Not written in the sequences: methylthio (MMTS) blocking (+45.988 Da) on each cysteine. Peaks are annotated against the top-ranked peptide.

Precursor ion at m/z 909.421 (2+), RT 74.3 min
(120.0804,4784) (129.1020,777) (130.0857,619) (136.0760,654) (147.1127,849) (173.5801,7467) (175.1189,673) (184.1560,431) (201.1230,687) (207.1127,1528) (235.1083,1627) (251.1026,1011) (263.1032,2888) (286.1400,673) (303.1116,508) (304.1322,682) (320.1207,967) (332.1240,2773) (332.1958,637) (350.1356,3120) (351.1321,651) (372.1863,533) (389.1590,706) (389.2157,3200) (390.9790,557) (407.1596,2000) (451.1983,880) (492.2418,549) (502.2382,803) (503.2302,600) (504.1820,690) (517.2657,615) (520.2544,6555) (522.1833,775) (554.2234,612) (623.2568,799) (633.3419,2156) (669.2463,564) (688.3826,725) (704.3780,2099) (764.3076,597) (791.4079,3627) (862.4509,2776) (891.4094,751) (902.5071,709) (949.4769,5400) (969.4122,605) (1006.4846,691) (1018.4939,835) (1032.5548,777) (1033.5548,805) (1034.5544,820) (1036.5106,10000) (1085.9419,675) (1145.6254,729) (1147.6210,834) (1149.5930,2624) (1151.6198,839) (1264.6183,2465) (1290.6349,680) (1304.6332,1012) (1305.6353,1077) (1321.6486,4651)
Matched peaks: y_1+ at 147.1127, y_3+ at 332.1958, y_4+ at 389.2157, y_5+ at 520.2544, y_6+ at 633.3419, y_7+ at 704.3780, y_8+ at 791.4079, y_9+ at 862.4509, y_10+ at 949.4769, y_11+ at 1036.5106, y_12+ at 1149.5930, y_13+ at 1264.6183, y_14+ at 1321.6486, b_2+ at 263.1032, b_3+ at 350.1356, b_5+ at 554.2234, b_6+ at 669.2463, y_1-H2O+ at 129.1020, y_1-NH3+ at 130.0857, y_2-NH3+ at 201.1230, y_4-NH3+ at 372.1863, y_5-NH3+ at 503.2302, y_11-H2O+ at 1018.4939, y_14-NH3+ at 1304.6332, b_3-H2O+ at 332.1240, a_2+ at 235.1083, int. GDL at 286.1400, int. MGN at 303.1116, int. DSFG at 407.1596, immonium F at 120.0804, y_14-NH3+ isotope at 1305.6353
Putative peptide: FDSFGDLSSASAIMGNAK
Probability: 99%
Molecular formula: C78H120N20O28S
Calculated monoisotopic mass: 1816.8302 Da
Cleavages seen: 15 of 17
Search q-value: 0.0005
Precursor neutral mass: 1816.827 Da
Peptide ends: one end was not made by the enzyme
Order not fixed by the main ion series: F1-D2, N16-A17

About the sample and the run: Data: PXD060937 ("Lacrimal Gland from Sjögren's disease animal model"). Sampled organism(s): Mus musculus. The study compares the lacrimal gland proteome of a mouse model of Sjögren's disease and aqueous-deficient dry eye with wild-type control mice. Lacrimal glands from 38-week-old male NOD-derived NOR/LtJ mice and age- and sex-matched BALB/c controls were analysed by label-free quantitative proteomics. The sample: material: lacrimal gland; strain: BALB/c; health: healthy control; time: 38 weeks of age; extract: urea lysate, S-Trap tryptic digest. Cleavage enzyme: trypsin. The mass spectrometer used was Orbitrap Fusion ETD, with HCD as the fragmentation method.